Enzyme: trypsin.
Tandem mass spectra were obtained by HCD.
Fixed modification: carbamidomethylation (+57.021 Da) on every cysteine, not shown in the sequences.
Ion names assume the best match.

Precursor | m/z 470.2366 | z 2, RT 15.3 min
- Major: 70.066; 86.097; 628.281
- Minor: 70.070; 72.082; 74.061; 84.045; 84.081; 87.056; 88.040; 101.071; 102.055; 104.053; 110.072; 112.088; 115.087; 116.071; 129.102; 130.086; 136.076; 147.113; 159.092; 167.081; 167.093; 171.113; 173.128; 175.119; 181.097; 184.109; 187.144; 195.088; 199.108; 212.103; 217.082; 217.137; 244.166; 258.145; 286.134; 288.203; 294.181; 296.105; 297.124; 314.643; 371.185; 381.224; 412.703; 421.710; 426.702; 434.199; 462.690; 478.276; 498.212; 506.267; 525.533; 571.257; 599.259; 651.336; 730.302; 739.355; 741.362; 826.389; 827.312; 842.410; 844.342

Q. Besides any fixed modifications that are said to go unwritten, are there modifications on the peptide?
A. No reportable modification.

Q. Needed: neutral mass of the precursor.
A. It comes to 938.459 Da, via (m/z − 1.00728) × 2.

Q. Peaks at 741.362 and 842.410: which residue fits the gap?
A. Spacing 101.048 -> threonine (T), residue mass 101.048.

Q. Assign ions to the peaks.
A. 70.066 = imm. P | 74.061 = imm. T | 86.097 = imm. L/I | 88.040 = imm. D | 110.072 = imm. H | 112.088 = imm. R-NH3 | 167.093 = int. GH-CO | 171.113 = a2 | 175.119 = y1 | 181.097 = b2-H2O | 195.088 = int. GH | 199.108 = b2 | 286.134 = y5^2 | 294.181 = b3-H2O | 314.643 = y6^2 | 371.185 = y7^2 | 412.703 = y8-H2O^2 | 421.710 = y8^2 | 434.199 = y4 | 478.276 = a5 | 506.267 = b5 | 571.257 = y5 | 628.281 = y6 | 741.362 = y7 | 842.410 = y8

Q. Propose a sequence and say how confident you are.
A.
1. PTIGHGSDR, probability 0.99